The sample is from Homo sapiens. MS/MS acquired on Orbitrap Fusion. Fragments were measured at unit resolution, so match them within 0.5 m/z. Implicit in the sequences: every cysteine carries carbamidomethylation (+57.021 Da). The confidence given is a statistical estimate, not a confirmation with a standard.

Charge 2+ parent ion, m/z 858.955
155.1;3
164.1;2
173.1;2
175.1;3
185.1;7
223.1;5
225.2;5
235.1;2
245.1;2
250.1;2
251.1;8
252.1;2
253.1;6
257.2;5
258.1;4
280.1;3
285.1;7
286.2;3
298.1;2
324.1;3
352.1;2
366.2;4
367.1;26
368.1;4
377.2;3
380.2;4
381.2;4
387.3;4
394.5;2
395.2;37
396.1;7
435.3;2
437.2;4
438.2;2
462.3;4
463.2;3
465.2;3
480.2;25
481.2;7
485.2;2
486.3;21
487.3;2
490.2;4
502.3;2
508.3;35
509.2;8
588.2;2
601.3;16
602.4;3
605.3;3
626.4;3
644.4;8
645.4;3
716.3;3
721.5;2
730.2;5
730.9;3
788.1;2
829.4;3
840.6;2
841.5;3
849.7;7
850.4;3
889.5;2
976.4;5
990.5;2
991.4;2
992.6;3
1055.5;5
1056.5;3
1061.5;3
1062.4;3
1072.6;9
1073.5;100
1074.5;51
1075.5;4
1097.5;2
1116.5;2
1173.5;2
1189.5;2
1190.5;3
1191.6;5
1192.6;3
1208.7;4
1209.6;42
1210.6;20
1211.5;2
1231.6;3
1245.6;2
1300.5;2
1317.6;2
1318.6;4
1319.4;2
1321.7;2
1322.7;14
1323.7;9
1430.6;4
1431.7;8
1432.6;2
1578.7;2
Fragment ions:
185.1,y1
258.1,b3
298.1,y2
367.1,a4
377.2,b4-H2O
381.2,y3-H2O
395.2,b4
396.1,b4 isotope
480.2,a5
486.3,y4
487.3,y4 isotope
490.2,b5-H2O
508.3,b5
509.2,b5 isotope
601.3,y5
602.4,y5 isotope
605.3,y10 2+
626.4,b6-H2O
644.4,b6
645.4,b6 isotope
716.3,y6
829.4,y7
976.4,y8
1055.5,y9-H2O
1073.5,y9
1074.5,y9 isotope
1116.5,b10
1191.6,y10-H2O
1209.6,y10
1210.6,y10 isotope
1231.6,b11
1300.5,b12-H2O
1318.6,b12
1319.4,b12 isotope
1322.7,y11
1323.7,y11 isotope
Candidate sequences:
#1 AADHLK[Label:13C(6)15N(2)]PFLDDSTLR[Label:13C(6)15N(4)], probability 0.99
Mods: a heavy SILAC label on K6 and a heavy SILAC label on R15 | Formula: C63[13C]12H119N15[15N]6O24 | Calculated monoisotopic mass: 1715.8962 Da | Matched intensity: 70% | Bond coverage: 12 of 14 | Protein match: U4/U6 small nuclear ribonucleoprotein Prp3 (PRPF3, O43395) | Species: Homo sapiens | Residues the ladder does not order: A1-D3